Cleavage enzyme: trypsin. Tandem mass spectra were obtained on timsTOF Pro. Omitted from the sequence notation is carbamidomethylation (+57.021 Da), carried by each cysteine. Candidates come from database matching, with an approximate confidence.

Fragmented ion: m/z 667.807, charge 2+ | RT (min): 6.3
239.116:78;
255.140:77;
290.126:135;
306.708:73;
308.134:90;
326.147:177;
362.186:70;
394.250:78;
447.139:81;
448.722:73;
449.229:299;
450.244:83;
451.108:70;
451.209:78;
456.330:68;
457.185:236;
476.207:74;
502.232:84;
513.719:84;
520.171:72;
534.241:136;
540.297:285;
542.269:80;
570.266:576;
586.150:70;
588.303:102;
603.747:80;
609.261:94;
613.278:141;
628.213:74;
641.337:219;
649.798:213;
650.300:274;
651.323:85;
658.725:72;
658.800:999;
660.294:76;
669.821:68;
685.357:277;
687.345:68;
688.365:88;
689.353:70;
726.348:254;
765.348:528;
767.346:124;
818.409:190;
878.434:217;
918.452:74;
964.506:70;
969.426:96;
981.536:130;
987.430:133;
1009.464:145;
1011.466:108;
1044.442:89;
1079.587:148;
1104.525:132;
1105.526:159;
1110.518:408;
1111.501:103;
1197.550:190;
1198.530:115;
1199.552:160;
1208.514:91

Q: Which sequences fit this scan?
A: HSTMIVGCTGSGK
Confidence: 99%

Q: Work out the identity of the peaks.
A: b3-H2O (308.13) | b3 (326.15) | y5 (449.23) | b4 (457.19) | b10-H2O++ (513.72) | a5 (542.27) | b5 (570.27) | y6 (609.26) | b6-H2O (651.32) | precursor-H2O++ (658.80) | b7 (726.35) | y8 (765.35) | y9 (878.43) | b9-H2O (969.43) | b9 (987.43) | y10 (1009.46) | b10 (1044.44) | y11 (1110.52) | y12 (1197.55)

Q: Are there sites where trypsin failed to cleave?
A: None.

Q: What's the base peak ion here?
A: You are looking at precursor-H2O++ at m/z 658.800, which corresponds to the whole peptide after loss of water.

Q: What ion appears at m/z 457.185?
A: The annotation at m/z 457.185 is b4, which stands for the first 4 residues (HSTM), charge 1+.